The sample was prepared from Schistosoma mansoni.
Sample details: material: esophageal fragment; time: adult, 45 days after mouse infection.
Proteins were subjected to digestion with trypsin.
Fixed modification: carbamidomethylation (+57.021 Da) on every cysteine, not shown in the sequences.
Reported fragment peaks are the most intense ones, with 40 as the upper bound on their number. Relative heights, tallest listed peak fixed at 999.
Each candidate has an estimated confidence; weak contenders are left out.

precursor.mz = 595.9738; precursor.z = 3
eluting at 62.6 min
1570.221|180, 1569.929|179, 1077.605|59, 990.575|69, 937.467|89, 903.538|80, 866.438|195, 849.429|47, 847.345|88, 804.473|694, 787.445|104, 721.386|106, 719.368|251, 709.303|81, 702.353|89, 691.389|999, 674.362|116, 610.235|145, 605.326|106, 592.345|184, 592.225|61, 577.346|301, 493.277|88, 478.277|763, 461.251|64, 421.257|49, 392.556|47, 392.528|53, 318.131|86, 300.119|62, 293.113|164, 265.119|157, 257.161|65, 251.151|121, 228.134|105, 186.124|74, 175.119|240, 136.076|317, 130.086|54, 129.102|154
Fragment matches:
136.076	immonium Y
175.119	y1
228.134	int IN
257.161	y2-NH3
265.119	a2
293.113	b2
300.119	int TTD-H2O
318.131	int TTD
421.257	y3
461.251	y4-NH3
478.277	y4
577.346	y5
592.225	b5-H2O
610.235	b5
674.362	y6-NH3
691.389	y6
709.303	b6
787.445	y7-NH3
804.473	y7
903.538	y8
990.575	y9
1077.605	y10
Suggested sequence: YETTDVSSVINVGFVR
Match probability: 99%
Cleavages seen: 11 of 15; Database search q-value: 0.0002; Protein's organism: Schistosoma mansoni; Measured neutral mass: 1784.900 Da; Order not fixed by the main ion series: Y1-E2, T3-D5, F14-V15
Probably mixed in: HLLEVEQAFNSLTER, 3+, precursor 595.98. Ions: b2 251.151, b4 493.277, b5 592.345, y5 605.326, y6 719.368, b6 721.386, y7 866.438, y8 937.467